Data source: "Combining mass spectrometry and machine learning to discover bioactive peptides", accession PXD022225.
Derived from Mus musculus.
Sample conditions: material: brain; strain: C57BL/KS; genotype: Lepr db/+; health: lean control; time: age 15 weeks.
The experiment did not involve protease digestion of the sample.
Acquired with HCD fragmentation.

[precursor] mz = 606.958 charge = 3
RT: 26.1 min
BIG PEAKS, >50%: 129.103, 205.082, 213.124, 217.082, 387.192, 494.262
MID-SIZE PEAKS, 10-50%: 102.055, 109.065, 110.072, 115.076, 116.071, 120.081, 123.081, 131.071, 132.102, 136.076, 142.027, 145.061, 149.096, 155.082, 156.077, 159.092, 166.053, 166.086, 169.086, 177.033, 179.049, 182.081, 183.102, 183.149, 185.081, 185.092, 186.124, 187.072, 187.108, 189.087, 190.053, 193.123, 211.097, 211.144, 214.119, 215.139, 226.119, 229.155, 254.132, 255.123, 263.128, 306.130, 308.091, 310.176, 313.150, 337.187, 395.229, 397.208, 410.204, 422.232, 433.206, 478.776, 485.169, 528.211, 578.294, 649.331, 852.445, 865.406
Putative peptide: PGASPPAAPGPKDSPGETDA
Confidence: good
Competing matches: none in contention
Matched intensity: 20%
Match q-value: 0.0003
Protein: Glutaminase kidney isoform, mitochondrial (Gls, D3Z7P3)
Protein positions: 100-119
Neutral mass: 1817.852 Da
Annotated peaks: 102.055 is imm. E | 155.082 is b2 | 187.072 is y2-H2O | 205.082 is y2 | 226.119 is b3 | 306.130 is y3 | 313.150 is b4 | 410.204 is b5 | 578.294 is b7 | 649.331 is b8 | 865.406 is b19 2+